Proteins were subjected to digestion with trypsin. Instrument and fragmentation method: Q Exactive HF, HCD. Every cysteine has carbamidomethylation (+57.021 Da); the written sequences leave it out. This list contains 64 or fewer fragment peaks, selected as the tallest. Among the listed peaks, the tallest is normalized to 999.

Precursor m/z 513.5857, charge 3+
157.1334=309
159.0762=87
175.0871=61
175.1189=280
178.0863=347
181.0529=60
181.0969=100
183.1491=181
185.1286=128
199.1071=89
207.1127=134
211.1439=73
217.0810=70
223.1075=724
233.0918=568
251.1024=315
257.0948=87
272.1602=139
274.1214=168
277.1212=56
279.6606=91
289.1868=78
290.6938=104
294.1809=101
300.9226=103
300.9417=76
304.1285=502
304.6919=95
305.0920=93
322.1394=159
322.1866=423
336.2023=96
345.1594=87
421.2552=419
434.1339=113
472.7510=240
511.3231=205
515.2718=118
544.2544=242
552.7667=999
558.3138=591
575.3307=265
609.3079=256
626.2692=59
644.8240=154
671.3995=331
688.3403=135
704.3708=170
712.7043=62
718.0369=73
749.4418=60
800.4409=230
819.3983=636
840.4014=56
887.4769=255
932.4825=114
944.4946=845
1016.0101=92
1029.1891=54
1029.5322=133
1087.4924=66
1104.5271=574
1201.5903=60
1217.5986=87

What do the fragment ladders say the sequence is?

The precursor ion at m/z 513.5857 carries charge 3+, so its neutral mass is 1537.735 Da.

With water plus a proton (19.018) as the starting point, the y ladder from the C-terminus reads:
y1 175.1189: +156.1011 = R
y2 322.1866: +147.0677 = F
y3 421.2552: +99.0686 = V
y4 558.3138: +137.0586 = H
y5 671.3995: +113.0857 = L/I
y6 800.4409: +129.0414 = E
y7 887.4769: +87.0360 = S
y8 944.4946: +57.0177 = G
y9 1104.5271: +160.0325 = C(+57.02)
y10 1217.5986: +113.0715 = L/I
MH+ exceeds the last y ion by 321.14, corresponding to an unassigned stretch

In the b series, reading runs from the N-terminus and begins at a proton (1.007):
b2 251.1024: +250.0951 = a gap that fits S + Y (order open)
b3 322.1394: +71.0370 = A

So far the sequence reads [250.0951 Da]ALCGSELHVFR, with masses in place of the unread parts. Each L may be isoleucine.

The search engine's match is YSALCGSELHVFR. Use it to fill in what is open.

The gap of 250.0951 is YS, calculated 250.095.
The peptide's calculated mass is 1537.735 Da.

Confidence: 0.99
Fragment assignments: int. AL-CO at 157.13; int. SA at 159.08; y1 at 175.12; int. AL at 185.13; int. SE at 217.08; a2 at 223.11; b2-H2O at 233.09; b2 at 251.10; int. SAL at 272.16; int. LC at 274.12; y4(2+) at 279.66; b3-H2O at 304.13; int. CGS at 305.09; b3 at 322.14; y2 at 322.19; y5(2+) at 336.20; int. ALC at 345.16; y3 at 421.26; int. CGSE at 434.13; y8(2+) at 472.75; y9-NH3(2+) at 544.25; y9(2+) at 552.77; y4 at 558.31; y10(2+) at 609.31; y11(2+) at 644.82; y5 at 671.40; y12(2+) at 688.34; y6 at 800.44; y7 at 887.48; y8 at 944.49; y9-NH3 at 1087.49; y9 at 1104.53; y10 at 1217.60